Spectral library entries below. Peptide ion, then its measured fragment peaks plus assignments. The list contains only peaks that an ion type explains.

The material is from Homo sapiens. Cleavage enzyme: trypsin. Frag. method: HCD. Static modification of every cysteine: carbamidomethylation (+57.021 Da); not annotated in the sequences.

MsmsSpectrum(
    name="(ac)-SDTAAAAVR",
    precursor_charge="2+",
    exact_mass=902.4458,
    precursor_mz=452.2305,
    peak_mz=np.array([102.055,115.086,130.050,143.081,145.097,155.082,158.093,171.113,173.092,175.119,214.119,217.082,227.066,242.151,245.076,257.160,274.187,285.155,313.186,318.129,328.114,328.198,345.224,346.122,378.702,399.149,416.261,417.160,487.298,488.199,558.336,659.386,774.402]),
    relInt=np.array([0.10,0.06,0.10,0.08,0.10,0.03,0.13,0.03,0.03,0.47,0.12,0.13,0.29,0.02,0.06,0.11,0.09,0.03,0.02,0.06,0.58,0.07,0.21,0.12,0.05,0.22,0.48,0.03,1.00,0.03,0.64,0.17,0.04]),
    label=["a1","internal AA-CO","b1","internal AA","internal TA-CO","internal TA-H2O","y1-NH3","internal AV","internal TA","y1","internal AAA","a2","b2-H2O","internal AAV","b2","y2-NH3","y2","internal AAAA","internal AAAV","a3","b3-H2O","y3-NH3","y3","b3","y8-H2O++","b4-H2O","y4","b4","y5","b5","y6","y7","y8"]
)
Reliability: very strong